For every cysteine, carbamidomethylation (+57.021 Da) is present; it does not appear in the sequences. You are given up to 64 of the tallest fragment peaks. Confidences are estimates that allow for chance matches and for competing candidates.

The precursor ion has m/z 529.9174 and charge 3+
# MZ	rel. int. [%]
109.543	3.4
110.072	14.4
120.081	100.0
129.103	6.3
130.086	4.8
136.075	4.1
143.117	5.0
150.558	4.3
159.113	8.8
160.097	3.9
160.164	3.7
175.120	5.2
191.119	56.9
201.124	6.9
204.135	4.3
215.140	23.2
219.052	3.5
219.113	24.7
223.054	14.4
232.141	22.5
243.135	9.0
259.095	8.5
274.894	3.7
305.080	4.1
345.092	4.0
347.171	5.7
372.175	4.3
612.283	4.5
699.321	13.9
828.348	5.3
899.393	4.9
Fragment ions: 110.072: imm H; 120.081: imm F; 175.120: y1; 191.119: a2; 215.140: internal LE-CO; 219.113: b2; 232.141: y2; 243.135: internal LE; 259.095: internal EE; 347.171: y3; 372.175: internal LEE; 612.283: y6; 699.321: y7; 828.348: y8; 899.393: y9
Likeliest peptide: AFLEEVAESGAHDGR
Certainty: firm
Mods: none; Theoretical neutral mass: 1586.7325 Da; Error: -1.3 ppm; Bonds covered: 8 of 14; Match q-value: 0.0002; Protein's organism: Sordaria macrospora; Order not shown by the fragments: A1-F2, L3-V6, G10-H12

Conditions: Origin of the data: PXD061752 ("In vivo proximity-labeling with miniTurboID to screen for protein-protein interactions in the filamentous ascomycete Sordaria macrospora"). Sample source (organism): Sordaria macrospora. Mycelium grown 3 days in BMM, biotin pulse; lysis, Strep-Tactin affinity capture of biotinylated proteins, SDS-PAGE, in-gel trypsin digestion, C18 StageTips; nanoLC C18 on Q Exactive HF, data-dependent top10 HCD; MaxQuant LFQ. Sample details: material: mycelium, biotin affinity-enriched proteins; medium: Biomalt maize medium. Proteins were subjected to digestion with trypsin. The spectra were recorded on Q Exactive HF. Where isotope peaks gave a fragment's charge, it was converted to its singly charged m/z.